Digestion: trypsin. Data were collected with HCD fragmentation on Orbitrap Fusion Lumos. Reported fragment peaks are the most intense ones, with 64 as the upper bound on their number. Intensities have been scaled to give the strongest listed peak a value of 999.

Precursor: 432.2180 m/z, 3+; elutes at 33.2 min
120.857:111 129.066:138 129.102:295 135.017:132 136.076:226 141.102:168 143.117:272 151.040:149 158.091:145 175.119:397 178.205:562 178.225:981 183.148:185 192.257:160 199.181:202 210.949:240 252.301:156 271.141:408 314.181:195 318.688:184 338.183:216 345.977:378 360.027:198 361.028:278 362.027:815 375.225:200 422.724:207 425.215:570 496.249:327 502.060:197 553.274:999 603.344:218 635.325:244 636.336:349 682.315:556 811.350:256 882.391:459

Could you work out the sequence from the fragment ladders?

Given a precursor m/z of 432.2180 and a charge of 3+, the neutral mass equals 1293.632 Da.

y-ion series, C-terminus onward, starting at 19.018 (water plus a proton):
y1 175.119: +156.101 = R
y2 338.183: +163.064 = Y
y3 425.215: +87.032 = S
y4 496.249: +71.034 = A
y5 553.274: +57.025 = G
y6 682.315: +129.041 = E
y7 811.350: +129.035 = E
y8 882.391: +71.041 = A
MH+ exceeds the last y ion by 412.25, corresponding to a gap that this step does not resolve

From these steps alone: [412.25]AEEGASYR.

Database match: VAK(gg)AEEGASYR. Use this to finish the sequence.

412.25 = VAK(gg) (calculated 412.243)
Calculated mass 1293.631 Da; observed 1293.632 Da.

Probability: 99%
Ions assigned:
immonium Y: 136.076
a(2): 143.117
y(1)-NH3: 158.091
y(1): 175.119
y(2): 338.183
y(3): 425.215
y(4): 496.249
y(5): 553.274
y(6): 682.315
y(7): 811.350
y(8): 882.391